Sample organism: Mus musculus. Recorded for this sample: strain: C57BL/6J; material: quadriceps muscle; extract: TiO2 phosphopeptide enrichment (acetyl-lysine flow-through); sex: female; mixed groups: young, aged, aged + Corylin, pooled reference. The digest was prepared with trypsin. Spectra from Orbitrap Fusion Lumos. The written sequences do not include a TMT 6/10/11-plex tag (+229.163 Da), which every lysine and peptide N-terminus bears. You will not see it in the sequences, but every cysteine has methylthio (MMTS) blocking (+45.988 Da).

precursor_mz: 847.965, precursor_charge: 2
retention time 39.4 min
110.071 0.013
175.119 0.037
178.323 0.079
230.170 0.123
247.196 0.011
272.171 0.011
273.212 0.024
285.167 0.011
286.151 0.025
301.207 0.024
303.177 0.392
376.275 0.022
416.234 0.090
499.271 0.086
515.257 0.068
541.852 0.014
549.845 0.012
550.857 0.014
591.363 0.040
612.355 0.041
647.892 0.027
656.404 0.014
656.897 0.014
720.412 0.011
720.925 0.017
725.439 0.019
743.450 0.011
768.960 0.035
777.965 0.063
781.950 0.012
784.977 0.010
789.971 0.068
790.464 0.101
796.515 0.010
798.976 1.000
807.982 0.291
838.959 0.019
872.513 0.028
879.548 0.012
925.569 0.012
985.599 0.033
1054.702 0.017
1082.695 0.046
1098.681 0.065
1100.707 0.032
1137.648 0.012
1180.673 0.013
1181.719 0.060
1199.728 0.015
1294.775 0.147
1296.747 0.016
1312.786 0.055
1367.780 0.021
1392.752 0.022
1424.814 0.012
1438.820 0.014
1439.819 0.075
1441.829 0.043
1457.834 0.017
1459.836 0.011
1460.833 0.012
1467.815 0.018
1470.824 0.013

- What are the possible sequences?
  ADT(ph)LLKPDQR [very strong]

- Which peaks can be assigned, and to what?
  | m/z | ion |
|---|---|
| 175.12 | y(1) |
| 303.18 | y(2) |
| 515.26 | y(4) |
| 872.51 | y(5) |
| 985.60 | y(6) |
| 1098.68 | y(7) |
| 549.85 | y(7)^2+ |
| 301.21 | b(1) |
| 416.23 | b(2) |
| 1180.67 | b(6) |
| 1392.75 | b(8) |
| 285.17 | y(2)-H2O |
| 286.15 | y(2)-NH3 |
| 1181.72 | y(8)-H3PO4 |
| 591.36 | y(8)-H3PO4^2+ |
| 1296.75 | y(9)-H3PO4 |
| 499.27 | b(3)-H3PO4 |
| 612.36 | b(4)-H3PO4 |
| 725.44 | b(5)-H3PO4 |
| 1082.70 | b(6)-H3PO4 |
| 541.85 | b(6)-H3PO4^2+ |
| 1294.78 | b(8)-H3PO4 |
| 647.89 | b(8)-H3PO4^2+ |
| 273.21 | a(1) |
| 798.98 | prec-H3PO4^2+ |
| 838.96 | prec-H2O^2+ |
| 230.17 | tag ion |

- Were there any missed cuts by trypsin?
  Missed cleavages: none.

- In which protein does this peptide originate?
  Titin (Ttn, A2ASS6), residues 15516 to 15525.

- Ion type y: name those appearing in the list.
  y1, y2, y4, y5, y6 and y7.